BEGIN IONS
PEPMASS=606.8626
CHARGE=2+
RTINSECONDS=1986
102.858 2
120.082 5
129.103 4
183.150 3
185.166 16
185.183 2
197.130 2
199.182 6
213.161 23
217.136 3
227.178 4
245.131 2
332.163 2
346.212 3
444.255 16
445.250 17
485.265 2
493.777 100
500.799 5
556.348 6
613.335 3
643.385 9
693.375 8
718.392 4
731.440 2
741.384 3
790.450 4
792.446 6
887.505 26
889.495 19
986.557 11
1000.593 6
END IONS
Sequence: ILPPVGNFLSR - 90%
PTMs: none | Elemental formula: C57H93N15O14 | Calculated monoisotopic mass: 1211.7026 Da | Mass error: +6.6 ppm | Explained intensity: 57% | Bonds covered: 4 of 10 | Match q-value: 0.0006 | From protein: Demethylmenaquinone methyltransferase (menG, A0A4P6HPX6) | Location: 168-178 | Residues the ladder does not order: G6-R11
Fragment annotation:
* 493.777 = y9^2
* 889.495 = y8
* 445.250 = y8^2
* 986.557 = y9
* 693.375 = y6
* 792.446 = y7
* 199.182 = a2
* 120.082 = imm(F)
* 227.178 = b2
* 485.265 = y9-17^2
* 245.131 = y2-17
* 197.130 = int PV

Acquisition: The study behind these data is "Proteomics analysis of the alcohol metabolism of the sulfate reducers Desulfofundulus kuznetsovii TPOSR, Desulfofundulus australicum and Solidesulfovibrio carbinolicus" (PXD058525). Digestion of the proteins employed trypsin. Acquired on Orbitrap Exploris 480 with HCD.